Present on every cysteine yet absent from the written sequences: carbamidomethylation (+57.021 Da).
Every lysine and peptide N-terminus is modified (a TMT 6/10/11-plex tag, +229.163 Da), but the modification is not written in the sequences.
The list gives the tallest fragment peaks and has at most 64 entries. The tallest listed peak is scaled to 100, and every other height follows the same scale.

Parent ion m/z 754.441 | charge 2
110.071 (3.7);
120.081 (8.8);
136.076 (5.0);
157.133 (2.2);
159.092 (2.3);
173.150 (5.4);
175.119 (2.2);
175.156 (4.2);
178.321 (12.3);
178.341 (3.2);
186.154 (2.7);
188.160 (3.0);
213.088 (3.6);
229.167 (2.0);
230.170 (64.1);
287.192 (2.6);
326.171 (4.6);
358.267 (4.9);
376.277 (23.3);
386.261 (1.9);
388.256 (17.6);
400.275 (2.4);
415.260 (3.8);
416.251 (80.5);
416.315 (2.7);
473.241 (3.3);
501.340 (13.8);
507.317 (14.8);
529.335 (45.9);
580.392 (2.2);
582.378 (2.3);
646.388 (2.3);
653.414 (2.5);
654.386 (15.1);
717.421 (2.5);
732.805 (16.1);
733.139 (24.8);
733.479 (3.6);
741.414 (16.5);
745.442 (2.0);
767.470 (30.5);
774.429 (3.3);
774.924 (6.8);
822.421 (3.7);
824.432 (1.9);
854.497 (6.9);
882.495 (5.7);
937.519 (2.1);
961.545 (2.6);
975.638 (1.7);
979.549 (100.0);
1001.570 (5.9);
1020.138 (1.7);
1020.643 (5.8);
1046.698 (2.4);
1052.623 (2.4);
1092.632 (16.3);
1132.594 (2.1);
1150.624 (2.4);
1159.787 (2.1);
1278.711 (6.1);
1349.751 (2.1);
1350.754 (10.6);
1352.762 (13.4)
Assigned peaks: imm. F at 120.081; imm. W at 159.092; internal PD at 213.088; tag ion at 230.170; internal IPD at 326.171; y_1-H2O at 358.267; y_1 at 376.277; a_1 at 388.256; b_1 at 416.251; internal PDLF at 473.241; a_2 at 501.340; y_2 at 507.317; b_2 at 529.335; y_3 at 654.386; b_4 at 741.414; prec-H2O^2+ at 745.442; y_4 at 767.470; b_5 at 854.497; y_5 at 882.495; y_6-H2O at 961.545; y_6 at 979.549; b_6 at 1001.570; y_7 at 1092.632
Putative peptide: WIPDLFMK
Match confidence: 0.99
Alternative assignments: none found
Monoisotopic mass: 1506.8674 Da
Share of listed intensity explained: 72%
Bond coverage: 7 of 7
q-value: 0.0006
Source protein: Ribonucleoside-diphosphate reductase large subunit (RRM1, P23921)
Protein positions: 333-340
Measured neutral mass: 1506.867 Da
Specificity: one end was not made by the enzyme

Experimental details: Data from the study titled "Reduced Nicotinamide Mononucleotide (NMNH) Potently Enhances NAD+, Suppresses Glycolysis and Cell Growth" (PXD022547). Sampled organism(s): Homo sapiens. Sample details: material: cultured cells. enzyme=trypsin. The mass spectrometer used was Orbitrap Fusion Lumos, with HCD as the fragmentation method.